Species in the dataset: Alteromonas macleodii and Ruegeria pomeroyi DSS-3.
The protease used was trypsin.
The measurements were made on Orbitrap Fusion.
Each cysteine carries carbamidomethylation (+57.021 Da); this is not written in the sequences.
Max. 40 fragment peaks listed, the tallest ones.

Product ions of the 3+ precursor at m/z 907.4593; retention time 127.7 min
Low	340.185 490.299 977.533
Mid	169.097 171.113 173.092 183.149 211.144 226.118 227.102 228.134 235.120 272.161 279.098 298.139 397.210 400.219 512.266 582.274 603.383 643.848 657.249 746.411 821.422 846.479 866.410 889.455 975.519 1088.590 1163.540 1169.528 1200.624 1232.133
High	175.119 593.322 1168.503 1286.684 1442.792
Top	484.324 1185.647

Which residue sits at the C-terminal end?
Arginine, symbol R.

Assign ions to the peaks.
175.119 is y1+, 490.299 is y4+, 603.383 is y5+, 846.479 is y7+, 975.519 is y8+, 1088.590 is y9+, 1185.647 is y10+, 593.322 is y10++, 1286.684 is y11+, 643.848 is y11++, 1442.792 is y13+, 173.092 is b2+, 272.161 is b3+, 400.219 is b4+, 171.113 is internal-AV, 183.149 is internal-PL-CO, 211.144 is internal-PL, 227.102 is internal-PE, 228.134 is internal-VQ, 298.139 is internal-PEA, 340.185 is internal-PLE, 397.210 is internal-PEAV

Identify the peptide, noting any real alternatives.
TAVQFSM(+15.99)TPEAVGVTPLENELTTIR, probability 90%

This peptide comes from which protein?
Uncharacterized protein (SPO1751, Q5LSL6, Ruegeria pomeroyi), residues 88 to 112.

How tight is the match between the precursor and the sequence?
Against the calculated m/z of 907.4652, the error is -6.5 ppm.